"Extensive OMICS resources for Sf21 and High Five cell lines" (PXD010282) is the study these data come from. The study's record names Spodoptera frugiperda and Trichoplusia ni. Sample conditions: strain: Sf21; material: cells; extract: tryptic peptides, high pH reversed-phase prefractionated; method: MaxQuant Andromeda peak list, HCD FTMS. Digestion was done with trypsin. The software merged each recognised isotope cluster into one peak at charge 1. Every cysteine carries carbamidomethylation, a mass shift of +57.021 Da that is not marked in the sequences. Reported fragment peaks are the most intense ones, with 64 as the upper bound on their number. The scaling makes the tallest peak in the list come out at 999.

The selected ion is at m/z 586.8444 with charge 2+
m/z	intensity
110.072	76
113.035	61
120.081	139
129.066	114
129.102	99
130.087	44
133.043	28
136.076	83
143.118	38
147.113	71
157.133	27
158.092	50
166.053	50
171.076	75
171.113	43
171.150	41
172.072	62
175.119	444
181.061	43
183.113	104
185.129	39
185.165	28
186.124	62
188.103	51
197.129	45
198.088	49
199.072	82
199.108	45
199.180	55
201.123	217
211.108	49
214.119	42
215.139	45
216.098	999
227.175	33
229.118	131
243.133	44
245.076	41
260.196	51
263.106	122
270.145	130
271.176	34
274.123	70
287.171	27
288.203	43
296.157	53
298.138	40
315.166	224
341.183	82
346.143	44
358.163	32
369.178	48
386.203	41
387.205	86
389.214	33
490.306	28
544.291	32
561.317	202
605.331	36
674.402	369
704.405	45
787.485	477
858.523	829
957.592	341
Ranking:
  TNVALLCLLR, probability 99%
Modifications: only the fixed ones
Share of listed intensity explained: 67%
Residues whose order the peaks leave open: T1-N2, C7-L8
Assigned peaks:
110.072	76	?
113.035	61	?
120.081	139	?
129.066	114	?
129.102	99	?
130.087	44	?
133.043	28	Imm-C(cam)
136.076	83	?
143.118	38	internal-VA-CO
147.113	71	?
157.133	27	internal-AL-CO
158.092	50	y1-NH3
166.053	50	?
171.076	75	?
171.113	43	internal-VA
171.150	41	?
172.072	62	?
175.119	444	y1
181.061	43	?
183.113	104	?
185.129	39	internal-AL
185.165	28	?
186.124	62	internal-NV-CO
188.103	51	a2
197.129	45	?
198.088	49	b2-H2O
199.072	82	b2-NH3
199.108	45	?
199.180	55	internal-LL-CO
201.123	217	?
211.108	49	?
214.119	42	internal-NV
215.139	45	?
216.098	999	b2
227.175	33	internal-LL
229.118	131	?
243.133	44	?
245.076	41	?
260.196	51	?
263.106	122	?
270.145	130	?
271.176	34	y2-NH3
274.123	70	internal-LC
287.171	27	a3
288.203	43	y2
296.157	53	?
298.138	40	b3-NH3
315.166	224	b3
341.183	82	?
346.143	44	?
358.163	32	?
369.178	48	b4-NH3
386.203	41	b4
387.205	86	internal-LLC
389.214	33	?
490.306	28	?
544.291	32	y4-NH3
561.317	202	y4
605.331	36	?
674.402	369	y5
704.405	45	?
787.485	477	y6
858.523	829	y7
957.592	341	y8